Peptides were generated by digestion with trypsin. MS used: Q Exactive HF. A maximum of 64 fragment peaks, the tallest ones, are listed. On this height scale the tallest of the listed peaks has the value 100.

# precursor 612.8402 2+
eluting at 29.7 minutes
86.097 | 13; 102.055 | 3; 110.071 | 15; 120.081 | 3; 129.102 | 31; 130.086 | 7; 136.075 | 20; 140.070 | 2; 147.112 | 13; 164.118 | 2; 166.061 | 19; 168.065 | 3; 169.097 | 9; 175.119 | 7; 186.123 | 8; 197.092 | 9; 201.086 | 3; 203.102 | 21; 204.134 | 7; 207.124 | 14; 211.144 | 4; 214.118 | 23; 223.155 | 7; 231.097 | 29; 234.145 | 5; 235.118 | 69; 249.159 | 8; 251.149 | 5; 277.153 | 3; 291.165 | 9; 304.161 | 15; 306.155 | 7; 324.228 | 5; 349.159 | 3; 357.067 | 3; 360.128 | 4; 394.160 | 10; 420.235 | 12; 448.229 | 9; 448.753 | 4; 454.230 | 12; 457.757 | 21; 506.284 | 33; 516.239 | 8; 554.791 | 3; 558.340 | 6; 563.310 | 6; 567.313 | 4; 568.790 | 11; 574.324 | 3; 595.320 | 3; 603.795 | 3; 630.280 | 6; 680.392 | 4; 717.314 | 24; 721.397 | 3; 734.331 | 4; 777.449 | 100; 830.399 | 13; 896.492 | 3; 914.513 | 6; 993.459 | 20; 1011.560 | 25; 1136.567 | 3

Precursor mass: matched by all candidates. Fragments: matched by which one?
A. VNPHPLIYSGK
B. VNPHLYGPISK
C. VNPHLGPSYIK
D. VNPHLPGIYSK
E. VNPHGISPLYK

VNPHPLIYSGK, listed as A.

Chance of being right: 99%
Peaks accounted for: 86.097 -> imm. L/I | 110.071 -> imm. H | 129.102 -> y1-18 | 130.086 -> y1-17 | 136.075 -> imm. Y | 147.112 -> y1 | 186.123 -> a2 | 197.092 -> b2-17 | 204.134 -> y2 | 207.124 -> int(PH-28) | 211.144 -> int(PL) | 214.118 -> b2 | 235.118 -> int(PH) | 249.159 -> int(IY-28) | 277.153 -> int(IY) | 291.165 -> y3 | 324.228 -> int(PLI) | 349.159 -> int(NPH) | 420.235 -> a4 | 448.229 -> b4 | 448.753 -> y8-18^2 | 454.230 -> y4 | 457.757 -> y8^2 | 506.284 -> y9^2 | 554.791 -> y10-17^2 | 558.340 -> int(PHPLI) | 563.310 -> y10^2 | 567.313 -> y5 | 574.324 -> int(PLIYS) | 680.392 -> y6 | 721.397 -> int(PHPLIY) | 777.449 -> y7 | 896.492 -> y8-18 | 914.513 -> y8 | 1011.560 -> y9
Probable co-eluting peptide: TEYLSNPDER/2 at m/z 612.28, with 175.119 -> y1 | 231.097 -> b2 | 304.161 -> y2 | 394.160 -> b3 | 516.239 -> y4 | 630.280 -> y5 | 717.314 -> y6 | 830.399 -> y7 | 993.459 -> y8